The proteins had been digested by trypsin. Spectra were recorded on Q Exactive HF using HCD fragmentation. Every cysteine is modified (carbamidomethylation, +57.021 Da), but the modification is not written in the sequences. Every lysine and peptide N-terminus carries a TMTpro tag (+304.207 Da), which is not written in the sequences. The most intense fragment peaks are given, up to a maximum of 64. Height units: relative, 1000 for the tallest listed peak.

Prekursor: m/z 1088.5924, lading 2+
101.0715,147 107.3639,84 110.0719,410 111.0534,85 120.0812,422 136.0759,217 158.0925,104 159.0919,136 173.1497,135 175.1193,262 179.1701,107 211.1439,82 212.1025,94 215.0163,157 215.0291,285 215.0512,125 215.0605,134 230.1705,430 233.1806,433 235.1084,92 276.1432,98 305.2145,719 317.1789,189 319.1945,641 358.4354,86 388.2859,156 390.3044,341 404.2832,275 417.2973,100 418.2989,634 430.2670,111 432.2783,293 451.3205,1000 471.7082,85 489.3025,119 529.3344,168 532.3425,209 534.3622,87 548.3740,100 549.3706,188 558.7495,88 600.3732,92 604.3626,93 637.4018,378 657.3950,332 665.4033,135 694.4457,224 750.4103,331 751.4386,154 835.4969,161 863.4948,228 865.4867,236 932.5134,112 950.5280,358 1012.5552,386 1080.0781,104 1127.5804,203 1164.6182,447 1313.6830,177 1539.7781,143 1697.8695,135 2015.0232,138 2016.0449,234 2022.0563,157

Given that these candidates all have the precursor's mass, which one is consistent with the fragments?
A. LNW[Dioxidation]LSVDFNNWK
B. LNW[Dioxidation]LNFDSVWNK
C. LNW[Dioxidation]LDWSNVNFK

Candidate A. b and y ions with a match: 14 for A, 7 for B and 8 for C.

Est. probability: 90%
Fragment annotation: 120.0812 is F immonium, 159.0919 is W immonium, 305.2145 is cleaved tag, 390.3044 is a1, 418.2989 is b1, 451.3205 is y1, 532.3425 is b2, 637.4018 is y2, 750.4103 is b3, 751.4386 is y3, 835.4969 is a4, 863.4948 is b4, 865.4867 is y4, 932.5134 is b5-H2O, 950.5280 is b5, 1012.5552 is y5, 1080.0781 is p-NH3^2, 1127.5804 is y6, 1164.6182 is b7, 1313.6830 is y8, 1539.7781 is b10